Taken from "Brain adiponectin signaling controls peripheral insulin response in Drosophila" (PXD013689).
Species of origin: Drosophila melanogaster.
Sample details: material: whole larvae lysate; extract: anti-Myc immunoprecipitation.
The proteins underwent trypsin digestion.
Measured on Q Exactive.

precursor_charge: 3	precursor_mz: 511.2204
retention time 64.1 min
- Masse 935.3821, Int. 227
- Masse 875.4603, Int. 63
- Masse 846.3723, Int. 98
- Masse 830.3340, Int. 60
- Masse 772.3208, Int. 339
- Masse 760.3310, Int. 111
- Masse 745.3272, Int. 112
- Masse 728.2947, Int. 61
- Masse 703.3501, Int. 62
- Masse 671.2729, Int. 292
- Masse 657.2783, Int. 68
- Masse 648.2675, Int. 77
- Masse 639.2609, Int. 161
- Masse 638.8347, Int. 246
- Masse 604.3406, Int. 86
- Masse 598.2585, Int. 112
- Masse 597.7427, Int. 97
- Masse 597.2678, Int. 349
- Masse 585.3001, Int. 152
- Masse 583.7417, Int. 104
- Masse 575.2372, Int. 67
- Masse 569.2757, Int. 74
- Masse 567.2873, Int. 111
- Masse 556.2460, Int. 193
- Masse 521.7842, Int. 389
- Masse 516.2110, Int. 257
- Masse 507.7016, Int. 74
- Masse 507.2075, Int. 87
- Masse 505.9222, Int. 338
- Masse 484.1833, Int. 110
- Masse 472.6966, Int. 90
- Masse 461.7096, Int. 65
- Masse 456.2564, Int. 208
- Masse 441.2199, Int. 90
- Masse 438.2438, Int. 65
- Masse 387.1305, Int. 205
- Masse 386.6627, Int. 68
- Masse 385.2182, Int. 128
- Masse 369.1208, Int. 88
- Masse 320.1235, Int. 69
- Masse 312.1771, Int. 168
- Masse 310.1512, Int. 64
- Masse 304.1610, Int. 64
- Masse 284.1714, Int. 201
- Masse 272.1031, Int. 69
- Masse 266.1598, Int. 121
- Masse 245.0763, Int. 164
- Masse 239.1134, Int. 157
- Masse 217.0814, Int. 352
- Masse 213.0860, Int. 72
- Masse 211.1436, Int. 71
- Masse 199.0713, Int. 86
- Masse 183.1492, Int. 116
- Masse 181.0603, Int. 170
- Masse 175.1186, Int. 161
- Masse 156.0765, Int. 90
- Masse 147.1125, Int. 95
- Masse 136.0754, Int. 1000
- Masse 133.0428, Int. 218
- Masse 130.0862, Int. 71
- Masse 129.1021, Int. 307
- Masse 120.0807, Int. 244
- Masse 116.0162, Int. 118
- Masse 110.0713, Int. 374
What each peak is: 136.0754: imm. Y, 110.0713: imm. H, 597.2678: b5, 772.3208: y6, 671.2729: y5, 935.3821: y7, 387.1305: b3, 556.2460: y4, 312.1771: y2, 175.1186: y1, 116.0162: a1, 760.3310: b6, 484.1833: b4, 441.2199: y3, 369.1208: b3-H2O, 569.2757: a5, 272.1031: b2, 386.6627: y6++
Suggested sequence: C(pyrocam)KDPLYTDDEHR
Estimated confidence: moderate
Not ruled out: none